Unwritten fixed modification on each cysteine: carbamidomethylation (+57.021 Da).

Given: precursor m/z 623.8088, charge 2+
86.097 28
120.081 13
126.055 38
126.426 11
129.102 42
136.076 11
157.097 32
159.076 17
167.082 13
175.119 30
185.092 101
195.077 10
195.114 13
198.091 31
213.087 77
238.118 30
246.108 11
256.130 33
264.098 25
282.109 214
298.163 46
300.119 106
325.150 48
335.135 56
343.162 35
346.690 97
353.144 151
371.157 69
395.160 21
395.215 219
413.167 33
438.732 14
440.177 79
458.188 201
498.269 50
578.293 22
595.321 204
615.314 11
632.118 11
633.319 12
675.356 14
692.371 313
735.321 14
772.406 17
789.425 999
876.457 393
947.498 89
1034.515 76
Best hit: DPSASPPPPPER
Estimated confidence: near certain, 99%
Modified residues: none
Bonds covered: 8 of 11
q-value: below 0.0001
From protein: STB6-like N-terminal domain-containing protein (SMACR_01584, A0A8S9A0B7)
Location: 61-72
Protein's organism: Sordaria macrospora
Neutral mass: 1245.603 Da
Fragment matches: 159.076 SA internal; 175.119 y1; 185.092 a2; 195.077 b2-18; 195.114 PP internal; 213.087 b2; 238.118 PSA-18 internal; 246.108 SAS internal; 256.130 PSA internal; 282.109 b3-18; 300.119 b3; 343.162 a4; 346.690 y6^2+; 353.144 b4-18; 371.157 b4; 395.215 y7^2+; 438.732 y8^2+; 440.177 b5-18; 458.188 b5; 498.269 y4; 578.293 y5-17; 595.321 y5; 615.314 PPPPPE internal; 692.371 y6; 772.406 y7-17; 789.425 y7; 876.457 y8; 947.498 y9

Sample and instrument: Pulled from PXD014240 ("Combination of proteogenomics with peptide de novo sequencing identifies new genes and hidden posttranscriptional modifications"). Species of origin: Sordaria macrospora. Conditions of this sample: strain: R19027 (wild type); genotype: wild type; genome: PRJNA391581; material: mycelium; time: 7 days; medium: BMM liquid medium; method: trypsin digestion, pH 8. Digestion protease: trypsin.